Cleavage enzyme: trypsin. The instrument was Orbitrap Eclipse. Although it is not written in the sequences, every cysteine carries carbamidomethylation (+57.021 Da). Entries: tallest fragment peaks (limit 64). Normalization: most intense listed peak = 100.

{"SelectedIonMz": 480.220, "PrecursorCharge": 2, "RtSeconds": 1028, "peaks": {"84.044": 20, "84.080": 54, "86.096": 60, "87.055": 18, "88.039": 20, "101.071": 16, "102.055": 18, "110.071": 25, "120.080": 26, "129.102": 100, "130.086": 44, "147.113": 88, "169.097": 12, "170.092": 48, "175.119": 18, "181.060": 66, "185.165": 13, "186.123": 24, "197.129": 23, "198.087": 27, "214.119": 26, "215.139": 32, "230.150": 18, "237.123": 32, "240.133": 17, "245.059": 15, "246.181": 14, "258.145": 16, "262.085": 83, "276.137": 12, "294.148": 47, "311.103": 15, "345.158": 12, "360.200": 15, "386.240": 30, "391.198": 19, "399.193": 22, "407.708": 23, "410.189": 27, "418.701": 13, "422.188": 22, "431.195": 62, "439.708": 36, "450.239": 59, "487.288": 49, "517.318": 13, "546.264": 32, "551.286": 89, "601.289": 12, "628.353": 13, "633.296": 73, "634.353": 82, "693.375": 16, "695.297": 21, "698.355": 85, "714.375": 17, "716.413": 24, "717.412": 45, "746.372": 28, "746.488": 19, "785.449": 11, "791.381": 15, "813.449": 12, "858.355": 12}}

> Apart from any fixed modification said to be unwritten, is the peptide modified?
Yes: oxidation on M2 and oxidation on M7.

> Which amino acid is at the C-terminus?
K, lysine.

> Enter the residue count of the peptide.
8 residues long.

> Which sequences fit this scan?
NM(ox)FTGVM(ox)K (confidence 0.99)

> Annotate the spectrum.
y1 at 147.113; y2 at 294.148; y4 at 450.239; y5 at 551.286; y6 at 698.355; b2 at 262.085; y1-H2O at 129.102; y1-NH3 at 130.086; y2-CH4SO at 230.150; y2-H2O at 276.137; y4-CH4SO at 386.240; y5-CH4SO at 487.288; y6-CH4SO at 634.353; b2-CH4SO at 198.087; b2-NH3 at 245.059; b3-CH4SO at 345.158; a1 at 87.055; int(TGV-H2O) at 240.133; int(TGV) at 258.145; immonium K-NH3 at 84.080; immonium F at 120.080

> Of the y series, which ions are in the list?
y1, y2, y4, y5 and y6.

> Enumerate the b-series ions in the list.
b2.

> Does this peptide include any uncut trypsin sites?
No missed sites.

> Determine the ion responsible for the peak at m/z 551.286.
The peak at m/z 551.286 is the ion y5, which here means the last 5 residues (TGVMK), charge 1+.